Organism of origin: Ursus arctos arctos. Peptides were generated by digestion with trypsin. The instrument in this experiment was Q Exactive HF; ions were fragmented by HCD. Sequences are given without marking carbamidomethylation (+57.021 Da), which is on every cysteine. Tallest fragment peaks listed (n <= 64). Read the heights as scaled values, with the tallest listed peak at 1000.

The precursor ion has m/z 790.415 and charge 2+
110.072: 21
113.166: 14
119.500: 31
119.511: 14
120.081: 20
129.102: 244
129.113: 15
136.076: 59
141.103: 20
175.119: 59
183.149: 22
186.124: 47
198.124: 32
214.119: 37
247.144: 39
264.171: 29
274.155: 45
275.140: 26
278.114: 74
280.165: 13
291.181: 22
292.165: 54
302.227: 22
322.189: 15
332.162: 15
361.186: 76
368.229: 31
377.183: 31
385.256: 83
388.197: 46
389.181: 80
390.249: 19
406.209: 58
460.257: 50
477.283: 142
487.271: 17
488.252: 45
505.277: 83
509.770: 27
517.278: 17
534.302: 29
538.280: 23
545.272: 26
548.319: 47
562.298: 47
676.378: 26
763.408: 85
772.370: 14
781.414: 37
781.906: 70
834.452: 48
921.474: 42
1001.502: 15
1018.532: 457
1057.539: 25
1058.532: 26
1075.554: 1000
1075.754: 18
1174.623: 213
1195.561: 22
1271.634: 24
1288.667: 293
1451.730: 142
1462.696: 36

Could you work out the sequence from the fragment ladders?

For the precursor at m/z 790.415 in charge state 2+, the neutral mass is 1578.815 Da.

The y ladder begins at 19.018 (water plus a proton) and is read from the C-terminus:
y1 175.119: +156.101 = R
y3 385.256: +210.137 = a gap (could be L/I + P, in either order)
y4 548.319: +163.063 = Y
y5 676.378: +128.059 = Q
y6 763.408: +87.030 = S
y7 834.452: +71.044 = A
y8 921.474: +87.022 = S
y9 1018.532: +97.058 = P
y10 1075.554: +57.022 = G
y11 1174.623: +99.069 = V
y12 1288.667: +114.044 = N
y13 1451.730: +163.063 = Y
Last y ion to MH+: 128.09 = K

From the N-terminus, the b series, with one proton (1.007) as its origin:
b2 292.165: +291.158 = a gap (could be K + Y, in either order)
b3 406.209: +114.044 = N
b4 505.277: +99.068 = V
b5 562.298: +57.021 = G

From these steps alone: KYNVGPSASQY[210.137]R.

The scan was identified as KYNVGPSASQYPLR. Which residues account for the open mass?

The gap of 210.137 is PL, calculated 210.137.
Whole peptide: calculated 1578.815 Da, measured 1578.815.

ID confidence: 0.99
Ion assignments: 129.113 = immonium R, 136.076 = immonium Y, 175.119 = y1, 186.124 = NV-CO internal, 214.119 = NV internal, 264.171 = a2, 274.155 = b2-H2O, 275.140 = b2-NH3, 278.114 = YN internal, 292.165 = b2, 368.229 = y3-NH3, 377.183 = YNV internal, 385.256 = y3, 388.197 = b3-H2O, 389.181 = b3-NH3, 406.209 = b3, 477.283 = a4, 487.271 = b4-H2O, 488.252 = b4-NH3, 505.277 = b4, 509.770 = y9^2+, 534.302 = a5, 538.280 = y10^2+, 545.272 = b5-NH3, 548.319 = y4, 562.298 = b5, 676.378 = y5, 763.408 = y6, 781.414 = p-H2O^2+, 781.906 = p-NH3^2+, 834.452 = y7, 921.474 = y8, 1001.502 = y9-NH3, 1018.532 = y9, 1057.539 = y10-H2O, 1058.532 = y10-NH3, 1075.554 = y10, 1174.623 = y11, 1271.634 = y12-NH3, 1288.667 = y12, 1451.730 = y13